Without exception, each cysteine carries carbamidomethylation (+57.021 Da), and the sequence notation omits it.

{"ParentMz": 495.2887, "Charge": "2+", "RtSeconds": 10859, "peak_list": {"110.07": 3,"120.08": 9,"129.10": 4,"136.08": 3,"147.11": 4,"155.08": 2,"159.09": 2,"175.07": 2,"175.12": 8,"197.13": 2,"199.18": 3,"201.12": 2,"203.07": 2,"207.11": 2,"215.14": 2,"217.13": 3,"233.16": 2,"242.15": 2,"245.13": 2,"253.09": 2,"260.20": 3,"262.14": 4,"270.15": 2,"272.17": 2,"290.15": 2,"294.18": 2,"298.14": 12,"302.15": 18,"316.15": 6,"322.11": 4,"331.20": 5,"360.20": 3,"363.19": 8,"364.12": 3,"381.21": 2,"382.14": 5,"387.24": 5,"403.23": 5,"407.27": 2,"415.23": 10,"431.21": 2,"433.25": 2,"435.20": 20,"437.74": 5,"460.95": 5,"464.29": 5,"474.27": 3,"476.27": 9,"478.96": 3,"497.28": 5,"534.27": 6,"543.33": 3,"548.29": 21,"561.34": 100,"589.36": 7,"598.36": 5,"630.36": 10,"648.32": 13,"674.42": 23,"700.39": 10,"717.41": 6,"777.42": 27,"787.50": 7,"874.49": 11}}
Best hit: DSLIPGFLK
How sure: almost certain, 99%
Mods: none | Chemical formula: C47H76N10O13 | Error: +3.5 ppm | Backbone bonds with an ion: 7 of 8 | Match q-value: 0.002 | Source protein: Serine/threonine-protein kinase WNG2 (ROP34, A0A7J6K7I9) | Position in protein: 112-120 | Species: Toxoplasma gondii | Precursor neutral mass: 988.563 Da | Cleavage: one end was not made by the enzyme | Residues whose order the peaks leave open: D1-S2
What each peak is: 561.34 y5+; 674.42 y6+; 302.15 int(PGF); 298.14 b3-H2O+; 415.23 int(IPGF); 120.08 F immonium; 787.50 y7+; 316.15 b3+; 464.29 y4+; 147.11 y1+; 129.10 y1-H2O+; 260.20 y2+; 175.07 a2+; 203.07 b2+; 407.27 y3+

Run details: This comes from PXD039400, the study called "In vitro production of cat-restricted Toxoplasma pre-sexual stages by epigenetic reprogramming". Organisms in this study: Homo sapiens and Toxoplasma gondii RH. Sample conditions: strain: RH AP2XII-1 mAID / AP2XI-2 mAID; material: infected human foreskin fibroblast cells; genotype: AP2XII-1 and AP2XI-2 conditional double knockdown (auxin-inducible degron); treatment: indole-3-acetic acid (AP2 depletion); time: 48 h; medium: DMEM with 10% fetal bovine serum. For digestion, trypsin was used. Instrument: Q Exactive HF.